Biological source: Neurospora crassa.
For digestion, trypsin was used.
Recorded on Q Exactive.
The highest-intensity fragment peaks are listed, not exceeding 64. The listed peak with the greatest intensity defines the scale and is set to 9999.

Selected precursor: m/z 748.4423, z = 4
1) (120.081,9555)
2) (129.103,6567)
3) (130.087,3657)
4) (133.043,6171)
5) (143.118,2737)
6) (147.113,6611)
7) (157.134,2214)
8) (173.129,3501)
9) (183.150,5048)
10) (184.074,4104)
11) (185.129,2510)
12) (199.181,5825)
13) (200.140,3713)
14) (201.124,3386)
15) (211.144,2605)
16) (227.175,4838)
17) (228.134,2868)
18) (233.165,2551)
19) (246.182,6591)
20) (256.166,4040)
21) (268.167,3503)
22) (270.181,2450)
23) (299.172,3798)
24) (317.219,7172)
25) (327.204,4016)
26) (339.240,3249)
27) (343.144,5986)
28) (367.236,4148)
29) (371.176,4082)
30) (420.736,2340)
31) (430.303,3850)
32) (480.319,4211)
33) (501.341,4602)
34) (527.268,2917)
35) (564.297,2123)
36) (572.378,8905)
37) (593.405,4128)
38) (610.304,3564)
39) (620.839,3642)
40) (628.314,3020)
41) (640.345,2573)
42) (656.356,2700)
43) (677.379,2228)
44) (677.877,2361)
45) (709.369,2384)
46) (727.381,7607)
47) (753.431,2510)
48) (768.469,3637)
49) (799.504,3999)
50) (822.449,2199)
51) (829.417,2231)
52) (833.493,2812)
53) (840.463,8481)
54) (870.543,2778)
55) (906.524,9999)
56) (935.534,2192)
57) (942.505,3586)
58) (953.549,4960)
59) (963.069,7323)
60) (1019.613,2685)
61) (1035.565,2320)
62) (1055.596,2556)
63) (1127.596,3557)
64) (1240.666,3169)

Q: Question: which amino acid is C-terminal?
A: K, lysine.

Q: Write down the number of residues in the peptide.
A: The peptide is 28 residues long.

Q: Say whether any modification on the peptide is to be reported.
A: Yes. Mods: carbamidomethylation on C3.

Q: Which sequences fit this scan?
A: VTC[+57.0215]PIGVLLIIFEARPEVIANIAALAVK (confident)

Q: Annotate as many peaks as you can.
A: 906.524 y17^2 | 120.081 immonium F | 572.378 y6 | 840.463 b8 | 727.381 b7 | 963.069 y18^2 | 317.219 y3 | 147.113 y1 | 246.182 y2 | 129.103 y1-18 | 133.043 immonium C(cam) | 343.144 b3-18 | 199.181 int(LL-28) | 183.150 int(PI-28) | 953.549 b9 | 227.175 int(LL) | 501.341 y5 | 480.319 int(PIGVL) | 367.236 int(PIGV) | 593.405 int(PIGVLL) | 371.176 int(C[+57.0215]PI) | 256.166 int(IAA) | 327.204 int(AALA) | 799.504 y8 | 430.303 y4 | 299.172 int(IAN) | 200.140 int(NI-28) | 130.087 y1-17 | 768.469 y15^2 | 610.304 b6-18 | 268.167 int(PIG) | 173.129 a2 | 201.124 b2 | 628.314 b6 | 228.134 int(NI) | 870.543 y9 | 1019.613 y19^2 | 211.144 int(PI) | 185.129 int(IA) | 270.181 int(IGV) | 709.369 b7-18 | 157.134 int(IA-28) | 822.449 b8-18 | 935.534 b9-18

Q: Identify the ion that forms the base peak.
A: That peak, m/z 906.524, is y17^2: the last 17 residues (FEARPEVIANIAALAVK), charge 2+.

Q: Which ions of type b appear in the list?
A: b2, b6, b7, b8 and b9.

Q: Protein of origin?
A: glutamate-5-semialdehyde dehydrogenase (pro-3, Q1K6U2), residues 119 to 146.